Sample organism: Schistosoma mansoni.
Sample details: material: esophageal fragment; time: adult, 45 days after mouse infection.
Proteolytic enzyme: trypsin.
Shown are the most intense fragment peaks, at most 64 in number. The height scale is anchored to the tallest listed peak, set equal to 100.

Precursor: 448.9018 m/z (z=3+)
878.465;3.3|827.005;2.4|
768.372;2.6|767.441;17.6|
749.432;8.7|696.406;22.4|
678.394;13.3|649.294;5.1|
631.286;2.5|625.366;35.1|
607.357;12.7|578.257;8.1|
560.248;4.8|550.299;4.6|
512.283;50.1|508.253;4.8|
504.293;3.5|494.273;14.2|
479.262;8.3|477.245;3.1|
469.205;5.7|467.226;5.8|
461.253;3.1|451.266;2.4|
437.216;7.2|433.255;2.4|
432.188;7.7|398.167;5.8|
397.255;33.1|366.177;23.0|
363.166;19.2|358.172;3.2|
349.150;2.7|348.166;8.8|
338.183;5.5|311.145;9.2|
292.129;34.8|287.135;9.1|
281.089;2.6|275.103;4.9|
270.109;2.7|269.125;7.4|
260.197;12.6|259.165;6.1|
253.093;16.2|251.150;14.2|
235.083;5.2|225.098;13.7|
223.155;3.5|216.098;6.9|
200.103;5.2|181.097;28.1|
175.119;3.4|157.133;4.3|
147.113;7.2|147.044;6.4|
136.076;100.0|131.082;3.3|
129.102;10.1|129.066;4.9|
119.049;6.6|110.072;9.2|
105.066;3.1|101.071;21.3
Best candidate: YQASQAALN[Deamidated]HLK, 99%
Modifications: deamidation on N9; Molecular formula: C59H93N17O19; Explained intensity: 75%; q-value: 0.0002; Measured neutral mass: 1343.684 Da
Peak annotations: imm(Q) 101.071; imm(H) 110.072; y1-H2O 129.102; imm(Y) 136.076; y1 147.113; internal-QA 200.103; internal-SQ 216.098; internal-HL-CO 223.155; internal-N[Deamidated]H-CO 225.098; internal-HL 251.150; internal-N[Deamidated]H 253.093; y2 260.197; internal-QAS-H2O 269.125; b2-NH3 275.103; internal-QAS 287.135; b2 292.129; internal-ASQA 358.172; b3 363.166; internal-LN[Deamidated]H 366.177; y3 397.255; b4-H2O 432.188; internal-ALN[Deamidated]H 437.216; internal-LN[Deamidated]HL 479.262; y4-H2O 494.273; y4 512.283; b5-H2O 560.248; b5 578.257; y5 625.366; b6-H2O 631.286; b6 649.294; y6 696.406; y7 767.441; y8-NH3 878.465